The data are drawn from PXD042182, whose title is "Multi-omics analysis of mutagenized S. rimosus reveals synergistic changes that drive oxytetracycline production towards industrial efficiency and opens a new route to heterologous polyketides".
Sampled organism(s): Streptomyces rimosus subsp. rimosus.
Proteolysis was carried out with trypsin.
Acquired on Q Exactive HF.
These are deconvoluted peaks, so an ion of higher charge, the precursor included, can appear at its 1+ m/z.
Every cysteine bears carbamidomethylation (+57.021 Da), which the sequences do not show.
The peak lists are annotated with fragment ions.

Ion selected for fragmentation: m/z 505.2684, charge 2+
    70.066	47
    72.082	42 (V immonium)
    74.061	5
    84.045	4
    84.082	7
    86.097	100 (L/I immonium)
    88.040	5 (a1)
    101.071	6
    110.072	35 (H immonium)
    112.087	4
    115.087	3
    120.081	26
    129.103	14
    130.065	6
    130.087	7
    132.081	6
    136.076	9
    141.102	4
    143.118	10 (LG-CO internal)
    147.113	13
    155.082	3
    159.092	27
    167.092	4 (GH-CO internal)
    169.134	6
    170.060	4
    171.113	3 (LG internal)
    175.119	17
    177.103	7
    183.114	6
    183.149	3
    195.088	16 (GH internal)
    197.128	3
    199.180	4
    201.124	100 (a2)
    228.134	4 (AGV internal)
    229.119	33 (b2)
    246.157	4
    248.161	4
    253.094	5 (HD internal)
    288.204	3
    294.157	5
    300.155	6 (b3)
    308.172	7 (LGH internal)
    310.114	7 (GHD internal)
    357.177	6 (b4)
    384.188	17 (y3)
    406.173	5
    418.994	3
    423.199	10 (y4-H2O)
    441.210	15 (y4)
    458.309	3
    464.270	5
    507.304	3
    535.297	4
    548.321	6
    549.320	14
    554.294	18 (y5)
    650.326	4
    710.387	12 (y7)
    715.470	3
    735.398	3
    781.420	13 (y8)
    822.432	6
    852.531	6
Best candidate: DLAGVLGHDL (99%)
Calculated monoisotopic mass: 1008.5240 Da | Bond coverage: 6 of 9 | Protein match: methylmalonyl-CoA mutase (mutB, A0ABY3YUR5) | Observed mass: 1008.522 Da